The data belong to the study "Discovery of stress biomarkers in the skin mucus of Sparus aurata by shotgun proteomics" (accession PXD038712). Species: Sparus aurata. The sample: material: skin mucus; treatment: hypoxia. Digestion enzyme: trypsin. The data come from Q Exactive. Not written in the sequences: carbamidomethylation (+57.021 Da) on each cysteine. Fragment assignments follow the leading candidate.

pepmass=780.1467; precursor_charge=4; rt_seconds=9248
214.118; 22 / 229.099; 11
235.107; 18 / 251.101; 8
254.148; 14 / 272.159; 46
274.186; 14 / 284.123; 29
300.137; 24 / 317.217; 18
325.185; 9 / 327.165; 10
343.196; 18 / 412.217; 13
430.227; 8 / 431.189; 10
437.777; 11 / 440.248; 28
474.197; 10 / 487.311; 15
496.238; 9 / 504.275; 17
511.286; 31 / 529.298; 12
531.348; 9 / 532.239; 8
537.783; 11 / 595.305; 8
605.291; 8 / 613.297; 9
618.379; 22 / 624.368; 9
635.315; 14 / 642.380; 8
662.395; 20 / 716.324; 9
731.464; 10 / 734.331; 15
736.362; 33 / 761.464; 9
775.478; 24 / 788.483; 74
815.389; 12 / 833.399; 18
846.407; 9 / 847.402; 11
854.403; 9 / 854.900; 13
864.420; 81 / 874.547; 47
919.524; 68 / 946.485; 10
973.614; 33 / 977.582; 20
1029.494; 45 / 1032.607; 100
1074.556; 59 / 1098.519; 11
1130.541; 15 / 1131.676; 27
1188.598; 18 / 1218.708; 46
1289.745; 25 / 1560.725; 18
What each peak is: 235.107 is b2, 274.186 is y2, 300.137 is int. PMA, 325.185 is int. LNP, 343.196 is int. IQT, 440.248 is int. PIQT, 474.197 is b5-H2O, 504.275 is y4, 537.783 is y9²⁺, 605.291 is b6, 613.297 is int. PMALAE, 635.315 is y5, 716.324 is b7-H2O, 734.331 is b7, 736.362 is y6, 815.389 is b8-H2O, 833.399 is b8, 846.407 is y7-H2O, 864.420 is y7, 946.485 is b9, 1029.494 is y19-NH3²⁺, 1074.556 is y9, 1188.598 is y10
Interpretation: SFADALEVIPMALAENSGLNPIQTMTEVR
P(correct): 0.90
Runners-up: none in contention
Precursor mass error: +1.8 ppm | Explained intensity: 35% | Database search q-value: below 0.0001 | Protein's organism: Sparus aurata
Looks chimeric with: ILAHNLIVVIASYFPADFTPEAHVSFDK [z=4] - 496.238 is y4, 595.305 is y5, 662.395 is b6, 775.478 is b7, 874.547 is b8, 973.614 is b9, 1130.541 is y10, 1560.725 is y14